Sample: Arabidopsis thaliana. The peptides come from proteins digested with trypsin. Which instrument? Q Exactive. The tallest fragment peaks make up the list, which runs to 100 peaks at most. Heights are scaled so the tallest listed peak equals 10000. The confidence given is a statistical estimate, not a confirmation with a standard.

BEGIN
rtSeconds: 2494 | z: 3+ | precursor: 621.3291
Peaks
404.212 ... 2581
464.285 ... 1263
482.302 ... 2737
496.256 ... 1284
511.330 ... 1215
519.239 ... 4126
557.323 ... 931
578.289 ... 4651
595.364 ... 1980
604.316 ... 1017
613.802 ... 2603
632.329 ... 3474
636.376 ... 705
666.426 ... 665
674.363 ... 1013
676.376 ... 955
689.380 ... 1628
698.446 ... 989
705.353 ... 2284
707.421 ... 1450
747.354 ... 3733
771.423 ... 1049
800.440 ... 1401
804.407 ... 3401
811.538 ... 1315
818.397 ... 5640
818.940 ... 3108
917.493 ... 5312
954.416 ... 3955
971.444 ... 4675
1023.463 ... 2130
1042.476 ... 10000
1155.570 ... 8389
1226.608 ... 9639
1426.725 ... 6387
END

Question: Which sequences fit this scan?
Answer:
1. GPAPLSLALAH[+15.9949]ADIDEAGK [0.90]

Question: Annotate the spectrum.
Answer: 404.212 = y4, 482.302 = int PLSLA, 519.239 = y5, 578.289 = y11++, 613.802 = y12++, 632.329 = y6, 636.376 = b7, 705.353 = y14-NH3++, 707.421 = b8, 747.354 = y7, 818.397 = y8, 818.940 = y16++, 954.416 = y9-NH3, 971.444 = y9, 1042.476 = y10, 1155.570 = y11, 1226.608 = y12, 1426.725 = y14

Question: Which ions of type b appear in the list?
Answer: b7 and b8.

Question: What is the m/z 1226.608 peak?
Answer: The signal at m/z 1226.608 corresponds to y12, namely the last 12 residues (ALAHADIDEAGK), charge 1+.